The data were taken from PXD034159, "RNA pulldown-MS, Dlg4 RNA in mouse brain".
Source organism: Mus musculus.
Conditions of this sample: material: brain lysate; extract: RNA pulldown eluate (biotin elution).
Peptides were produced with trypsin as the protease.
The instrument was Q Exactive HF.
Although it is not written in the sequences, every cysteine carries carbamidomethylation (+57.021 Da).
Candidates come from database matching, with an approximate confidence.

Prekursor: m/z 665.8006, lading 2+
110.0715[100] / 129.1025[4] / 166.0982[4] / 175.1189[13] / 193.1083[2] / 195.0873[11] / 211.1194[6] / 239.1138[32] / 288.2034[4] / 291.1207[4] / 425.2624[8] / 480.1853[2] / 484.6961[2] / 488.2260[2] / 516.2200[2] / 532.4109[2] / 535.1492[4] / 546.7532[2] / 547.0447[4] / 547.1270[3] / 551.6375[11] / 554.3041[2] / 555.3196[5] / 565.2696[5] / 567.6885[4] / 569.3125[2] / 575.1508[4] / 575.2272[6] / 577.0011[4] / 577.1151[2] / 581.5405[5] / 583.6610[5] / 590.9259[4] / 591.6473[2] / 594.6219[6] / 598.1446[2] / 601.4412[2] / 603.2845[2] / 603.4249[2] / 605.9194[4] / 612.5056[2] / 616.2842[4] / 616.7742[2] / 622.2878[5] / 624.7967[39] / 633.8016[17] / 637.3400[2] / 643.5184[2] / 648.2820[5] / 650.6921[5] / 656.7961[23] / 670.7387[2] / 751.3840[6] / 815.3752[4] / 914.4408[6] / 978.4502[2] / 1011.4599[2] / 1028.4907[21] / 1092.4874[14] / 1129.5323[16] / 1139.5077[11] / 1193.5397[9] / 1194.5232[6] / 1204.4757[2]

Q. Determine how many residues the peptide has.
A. 10 amino acid residues.

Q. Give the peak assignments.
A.
y1 +R 175.1189
y2 +I 288.2034
y3 +H 425.2624
y4 +E 554.3041
y6 +NM[+15.9949] 815.3752
y7 +Y 978.4502
y8 +N 1092.4874
y8++ 546.7532
y9 +T 1193.5397
b2 +HT 239.1138
b4 +NY 516.2200
y5-CH4SO 637.3400
y6-CH4SO 751.3840
y8-CH4SO 1028.4907
y9-CH4SO 1129.5323
a2 211.1194
a4 488.2260
precursor-CH4SO++ 633.8016
precursor-H2O++ 656.7961
imm. H 110.0715

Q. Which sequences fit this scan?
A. HTNYNM[+15.9949]EHIR - secure, 99%